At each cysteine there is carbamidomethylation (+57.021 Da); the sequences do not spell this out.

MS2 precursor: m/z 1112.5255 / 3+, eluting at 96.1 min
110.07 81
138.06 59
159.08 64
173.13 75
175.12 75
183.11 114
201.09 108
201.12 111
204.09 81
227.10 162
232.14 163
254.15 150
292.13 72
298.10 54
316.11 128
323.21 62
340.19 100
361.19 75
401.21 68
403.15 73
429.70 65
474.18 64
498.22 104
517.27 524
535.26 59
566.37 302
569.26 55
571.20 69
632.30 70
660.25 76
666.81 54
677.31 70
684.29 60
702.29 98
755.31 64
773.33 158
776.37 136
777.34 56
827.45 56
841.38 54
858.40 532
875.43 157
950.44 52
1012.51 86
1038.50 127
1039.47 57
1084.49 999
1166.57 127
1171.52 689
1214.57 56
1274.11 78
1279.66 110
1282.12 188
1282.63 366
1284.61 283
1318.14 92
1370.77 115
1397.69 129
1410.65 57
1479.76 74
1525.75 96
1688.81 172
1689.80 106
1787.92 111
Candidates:
  LSAEDADAPGSPNSHVVYQLLSPEPEDGVEGR (99%)
Mods: none | Molecular formula: C142H219N39O54 | Calculated monoisotopic mass: 3334.5590 Da | Precursor mass error: -1.3 ppm | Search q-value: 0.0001 | Taxon: Homo sapiens | Observed mass: 3334.555 Da
Fragment matches:
y1: 175.12
y2: 232.14
y3: 361.19
y5: 517.27
y6: 632.30
y8: 858.40
y8^2+: 429.70
y10: 1084.49
y11: 1171.52
y12: 1284.61
y13: 1397.69
y14: 1525.75
y15: 1688.81
y18^2+: 1012.51
y24^2+: 1282.12
b2: 201.12
b4: 401.21
b7: 702.29
b8: 773.33
y8-NH3: 841.38
b2-H2O: 183.11
b3-H2O: 254.15
b5-H2O: 498.22
b6-H2O: 569.26
b7-H2O: 684.29
b8-H2O: 755.31
b23-NH3^2+: 1166.57
a2: 173.13
internal-SA: 159.08
internal-AE: 201.09
internal-PE: 227.10
internal-YQ: 292.13
internal-AED-H2O: 298.10
internal-AED: 316.11
internal-SAED: 403.15
internal-PNSHV: 535.26
Imm-H: 110.07
y24^2+ M+1: 1282.63

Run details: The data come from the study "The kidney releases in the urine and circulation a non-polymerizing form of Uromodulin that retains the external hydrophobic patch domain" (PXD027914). Sample organism: Homo sapiens. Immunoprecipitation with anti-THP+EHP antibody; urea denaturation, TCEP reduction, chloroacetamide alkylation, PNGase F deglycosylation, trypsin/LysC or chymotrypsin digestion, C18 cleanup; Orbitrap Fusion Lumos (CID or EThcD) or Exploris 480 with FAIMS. Conditions of this sample: material: urine; method: Orbitrap Exploris 480, FAIMS 3 compensation voltages, 180 min gradient. The proteins were cleaved with trypsin. Fragmentation mode: HCD.